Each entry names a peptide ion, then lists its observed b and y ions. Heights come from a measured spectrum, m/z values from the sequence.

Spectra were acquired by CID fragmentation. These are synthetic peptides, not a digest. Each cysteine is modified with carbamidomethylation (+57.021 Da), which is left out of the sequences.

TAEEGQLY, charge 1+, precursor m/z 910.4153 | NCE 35
295.165 = 1.0 y2
302.135 = 1.0 b3
423.224 = 2.0 y3
431.177 = 4.0 b4
480.245 = 3.0 y4
488.199 = 3.0 b5
609.288 = 8.0 y5
616.257 = 22.0 b6
729.341 = 100.0 b7
738.330 = 14.0 y6

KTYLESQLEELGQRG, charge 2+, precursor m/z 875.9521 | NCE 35
360.199 = 6.0 y3
393.213 = 2.0 b3
417.220 = 40.0 y4
506.297 = 8.0 b4
530.305 = 50.0 y5
546.782 = 2.0 b9++
558.786 = 1.0 y10++
611.304 = 1.0 b10++
635.340 = 22.0 b5
659.347 = 58.0 y6
679.849 = 2.0 y12++
722.372 = 9.0 b6
760.386 = 3.0 b13++
761.381 = 3.0 y13++
788.390 = 69.0 y7
811.905 = 17.0 y14++
838.436 = 50.0 b14++
850.430 = 21.0 b7
901.474 = 55.0 y8
963.515 = 25.0 b8
1029.532 = 28.0 y9
1092.557 = 26.0 b9
1116.564 = 100.0 y10
1221.600 = 27.0 b10
1245.607 = 62.0 y11
1334.684 = 27.0 b11
1358.691 = 29.0 y12
1391.705 = 4.0 b12
1519.764 = 3.0 b13
1521.754 = 26.0 y13
1622.802 = 18.0 y14

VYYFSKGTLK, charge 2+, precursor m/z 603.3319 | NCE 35
260.197 = 2.0 y2
263.139 = 26.0 b2
361.245 = 1.0 y3
390.734 = 3.0 y7++
418.266 = 11.0 y4
426.202 = 14.0 b3
472.266 = 100.0 y8++
473.737 = 2.0 b8++
530.279 = 2.0 b9++
546.361 = 9.0 y5
553.798 = 61.0 y9++
573.271 = 3.0 b4
633.393 = 34.0 y6
780.461 = 57.0 y7
788.398 = 2.0 b6
845.419 = 2.0 b7
943.525 = 93.0 y8
946.467 = 3.0 b8
1059.551 = 8.0 b9
1106.588 = 4.0 y9

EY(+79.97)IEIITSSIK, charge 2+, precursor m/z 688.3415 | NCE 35
347.229 = 4.0 y3
373.080 = 3.0 b2
434.261 = 17.0 y4
486.164 = 3.0 b3
535.309 = 100.0 y5
615.206 = 5.0 b4
648.393 = 95.0 y6
728.290 = 7.0 b5
761.477 = 27.0 y7
841.374 = 5.0 b6
890.519 = 20.0 y8
942.422 = 1.0 b7
1003.603 = 11.0 y9

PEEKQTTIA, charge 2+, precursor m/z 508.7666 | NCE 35
203.139 = 22.0 y2
227.103 = 20.0 b2
304.187 = 4.0 y3
306.653 = 4.0 b5++
356.145 = 18.0 b3
357.177 = 9.0 b6++
405.234 = 8.0 y4
407.701 = 33.0 b7++
460.240 = 17.0 y8++
464.243 = 100.0 b8++
484.240 = 28.0 b4
533.293 = 4.0 y5
612.299 = 18.0 b5
661.388 = 12.0 y6
713.346 = 20.0 b6
790.430 = 34.0 y7
814.394 = 48.0 b7
919.473 = 11.0 y8
927.478 = 3.0 b8

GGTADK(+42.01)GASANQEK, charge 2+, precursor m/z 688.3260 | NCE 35
216.098 = 1.0 b3
276.155 = 4.0 y2
287.135 = 6.0 b4
402.162 = 10.0 b5
404.214 = 4.0 y3
487.749 = 4.0 y9++
518.257 = 15.0 y4
545.262 = 22.0 y10++
572.267 = 21.0 b6
580.781 = 20.0 y11++
589.294 = 12.0 y5
629.289 = 3.0 b7
631.305 = 12.0 y12++
676.326 = 40.0 y6
700.326 = 4.0 b8
747.363 = 14.0 y7
787.358 = 7.0 b9
804.385 = 100.0 y8
858.395 = 3.0 b10
972.438 = 3.0 b11
974.490 = 37.0 y9
1089.517 = 55.0 y10
1100.497 = 4.0 b12
1160.554 = 2.0 y11
1229.539 = 6.0 b13

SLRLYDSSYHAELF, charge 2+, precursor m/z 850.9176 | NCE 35
611.796 = 9.0 b10++
616.309 = 4.0 y5
633.372 = 4.0 b5
647.315 = 11.0 b11++
711.836 = 100.0 b12++
748.399 = 18.0 b6
750.859 = 2.0 y12++
768.378 = 40.0 b13++
779.372 = 1.0 y6
807.402 = 1.0 y13++
835.431 = 1.0 b7
922.463 = 3.0 b8
953.436 = 7.0 y8
1068.463 = 1.0 y9
1085.526 = 14.0 b9
1222.585 = 6.0 b10
1293.622 = 3.0 b11

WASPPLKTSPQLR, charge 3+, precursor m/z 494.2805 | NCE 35
257.161 = 6.2 y4++
258.124 = 22.7 b2
345.156 = 11.3 b3
351.201 = 1.0 y6++
415.248 = 3.1 y7++
484.764 = 5.2 b9++
513.314 = 17.5 y4
520.317 = 11.3 y9++
568.843 = 46.4 y10++
600.346 = 4.1 y5
612.359 = 100.0 y11++
647.878 = 61.9 y12++
652.345 = 3.1 b6
653.861 = 1.0 b12++
701.394 = 10.3 y6

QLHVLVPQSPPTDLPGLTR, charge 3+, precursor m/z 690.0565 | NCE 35
276.167 = 1.0 y2
458.274 = 3.0 b8++
478.277 = 1.0 b4
485.272 = 2.0 y9++
501.790 = 7.0 b9++
533.798 = 100.0 y10++
543.325 = 14.0 y5
550.317 = 2.0 b10++
577.314 = 19.0 y11++
591.361 = 5.0 b5
641.344 = 2.0 y12++
649.367 = 1.0 b12++
656.409 = 5.0 y6
706.880 = 1.0 b13++
763.422 = 14.0 b14++
771.436 = 2.0 y7
872.484 = 2.0 y8
897.001 = 2.0 b17++
915.541 = 9.0 b8
947.525 = 1.0 b18++
969.536 = 12.0 y9
970.552 = 6.0 y18++
1002.573 = 34.0 b9
1066.589 = 14.0 y10
1153.621 = 7.0 y11

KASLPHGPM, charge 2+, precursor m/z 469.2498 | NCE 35
150.058 = 4.0 y1
200.139 = 12.0 b2
200.631 = 5.0 b4++
247.111 = 58.0 y2
249.158 = 3.0 b5++
269.626 = 3.0 y5++
287.171 = 6.0 b3
304.133 = 78.0 y3
317.687 = 3.0 b6++
346.198 = 11.0 b7++
369.684 = 4.0 y7++
394.724 = 26.0 b8++
400.255 = 47.0 b4
405.202 = 11.0 y8++
441.191 = 29.0 y4
497.308 = 4.0 b5
538.244 = 89.0 y5
634.367 = 100.0 b6
651.328 = 13.0 y6
691.389 = 49.0 b7
738.360 = 56.0 y7
788.441 = 3.0 b8
809.397 = 81.0 y8

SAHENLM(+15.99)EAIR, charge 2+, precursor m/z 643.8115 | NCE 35
288.203 = 2.0 y2
296.135 = 7.0 b3
359.240 = 4.0 y3
425.178 = 8.0 b4
488.283 = 6.0 y4
539.221 = 4.0 b5
556.756 = 4.0 b10++
564.777 = 100.0 y9++
600.296 = 8.0 y10++
635.318 = 66.0 y5
652.305 = 2.0 b6
748.402 = 6.0 y6
799.340 = 4.0 b7
862.445 = 17.0 y7
928.383 = 5.0 b8
991.488 = 19.0 y8
999.420 = 3.0 b9
1112.504 = 5.0 b10

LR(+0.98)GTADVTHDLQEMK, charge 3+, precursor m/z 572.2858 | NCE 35
271.176 = 3.0 b2
278.153 = 4.0 y2
328.198 = 2.0 b3
407.196 = 1.0 y3
450.716 = 3.0 y7++
476.746 = 2.0 b9++
501.240 = 2.0 y8++
534.259 = 1.0 b10++
535.254 = 4.0 y4
550.774 = 17.0 y9++
590.801 = 1.0 b11++
608.287 = 2.0 y10++
615.310 = 2.0 b6
643.806 = 3.0 y11++
654.831 = 2.0 b12++
694.330 = 5.0 y12++
714.378 = 6.0 b7
719.352 = 3.0 b13++
722.840 = 100.0 y13++
763.365 = 2.0 y6
784.872 = 2.0 b14++
801.383 = 4.0 y14++
815.426 = 1.0 b8
900.424 = 1.0 y7

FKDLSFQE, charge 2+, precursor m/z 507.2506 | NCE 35
148.060 = 9.0 y1
276.119 = 67.0 y2
369.695 = 1.0 b6++
391.198 = 4.0 b3
423.187 = 26.0 y3
433.716 = 44.0 y7++
591.314 = 36.0 b5
623.304 = 3.0 y5
738.382 = 86.0 b6
866.441 = 100.0 b7

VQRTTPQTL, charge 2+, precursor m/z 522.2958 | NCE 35
228.134 = 3.0 b2
233.150 = 20.0 y2
342.195 = 1.0 b6++
361.208 = 1.0 y3
384.235 = 8.0 b3
406.225 = 10.0 b7++
456.749 = 100.0 b8++
458.261 = 55.0 y4
472.762 = 3.0 y8++
485.283 = 6.0 b4
559.309 = 4.0 y5
586.331 = 69.0 b5
660.356 = 4.0 y6
811.442 = 44.0 b7
816.457 = 9.0 y7
912.490 = 2.0 b8